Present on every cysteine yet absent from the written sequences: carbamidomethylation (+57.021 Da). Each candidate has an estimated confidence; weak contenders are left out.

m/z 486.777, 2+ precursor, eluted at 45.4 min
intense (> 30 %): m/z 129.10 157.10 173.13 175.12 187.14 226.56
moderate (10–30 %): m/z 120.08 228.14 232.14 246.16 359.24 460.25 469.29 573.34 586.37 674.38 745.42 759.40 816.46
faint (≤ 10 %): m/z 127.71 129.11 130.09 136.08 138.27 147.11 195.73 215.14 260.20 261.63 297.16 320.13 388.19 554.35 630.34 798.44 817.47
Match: GVAATLLDGR (0.99)
PTMs: none; Chemical formula: C41H73N13O14; Matched intensity: 48%; Source protein: Ras-GAP domain-containing protein (FOMPIDRAFT_149416, S8FR93); Residues: 2440-2449; Precursor neutral mass: 971.539 Da; Residues the ladder does not order: G1-V2, L7-D8
Ions assigned: {"129.10": "a2+", "129.11": "imm(R)", "157.10": "b2+", "175.12": "y1+", "187.14": "internal TL-CO", "215.14": "internal TL", "228.14": "b3+", "232.14": "y2+", "460.25": "y4+", "573.34": "y5+", "674.38": "y6+", "745.42": "y7+", "798.44": "b9+", "816.46": "y8+"}

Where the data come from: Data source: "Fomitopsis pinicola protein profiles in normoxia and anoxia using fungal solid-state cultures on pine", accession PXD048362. Taxon: Fomitopsis pinicola. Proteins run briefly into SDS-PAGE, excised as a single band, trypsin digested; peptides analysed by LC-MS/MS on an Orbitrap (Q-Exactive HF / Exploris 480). Protein cleavage by trypsin. Source instrument: Orbitrap Exploris 480.